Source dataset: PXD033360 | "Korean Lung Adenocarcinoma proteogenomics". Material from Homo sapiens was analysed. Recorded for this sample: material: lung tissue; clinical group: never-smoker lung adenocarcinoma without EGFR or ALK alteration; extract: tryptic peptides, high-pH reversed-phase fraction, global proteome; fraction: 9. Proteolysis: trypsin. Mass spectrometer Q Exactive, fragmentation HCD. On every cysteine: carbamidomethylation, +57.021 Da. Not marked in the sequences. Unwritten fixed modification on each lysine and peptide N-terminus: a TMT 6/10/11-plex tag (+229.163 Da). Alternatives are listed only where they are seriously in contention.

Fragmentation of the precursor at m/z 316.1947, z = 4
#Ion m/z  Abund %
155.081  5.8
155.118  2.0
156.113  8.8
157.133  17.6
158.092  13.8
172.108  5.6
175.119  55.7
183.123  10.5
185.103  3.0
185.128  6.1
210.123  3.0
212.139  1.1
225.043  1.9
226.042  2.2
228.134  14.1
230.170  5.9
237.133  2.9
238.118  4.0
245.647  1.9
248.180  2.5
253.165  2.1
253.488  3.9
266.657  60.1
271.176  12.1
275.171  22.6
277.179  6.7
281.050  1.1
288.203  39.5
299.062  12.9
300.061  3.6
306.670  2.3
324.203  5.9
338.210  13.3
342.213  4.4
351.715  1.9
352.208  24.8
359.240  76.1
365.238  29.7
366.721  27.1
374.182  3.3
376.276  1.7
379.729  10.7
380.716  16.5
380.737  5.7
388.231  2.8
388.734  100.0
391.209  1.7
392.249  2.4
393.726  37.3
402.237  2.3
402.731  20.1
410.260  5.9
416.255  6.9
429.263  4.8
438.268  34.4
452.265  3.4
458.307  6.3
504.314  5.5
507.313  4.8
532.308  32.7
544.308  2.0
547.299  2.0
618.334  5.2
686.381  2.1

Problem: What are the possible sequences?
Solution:
1. YRPGTVALR (almost certain)

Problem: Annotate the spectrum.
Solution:
  359.240 y3
  266.657 b2-NH3²⁺
  175.119 y1
  288.203 y2
  393.726 b5-H2O²⁺
  532.308 b2-NH3
  365.238 a1
  352.208 b4²⁺
  275.171 b2²⁺
  402.731 b5²⁺
  157.133 int(AL-CO)
  158.092 y1-NH3
  271.176 y2-NH3
  458.307 y4
  185.128 int(AL)
  230.170 whole tag
  155.081 int(PG)
  342.213 y3-NH3
  452.265 b6²⁺
  686.381 b4-NH3

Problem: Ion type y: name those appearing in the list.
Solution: y1, y2, y3 and y4.

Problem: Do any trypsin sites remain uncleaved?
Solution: The peptide contains none.

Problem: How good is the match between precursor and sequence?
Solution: The error is -0.7 ppm relative to the theoretical m/z of 316.1949.

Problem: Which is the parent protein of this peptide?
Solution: Histone H3.3 (H3-3A, P84243), residues 42 to 50 (not unique: other genes encoding it, 5).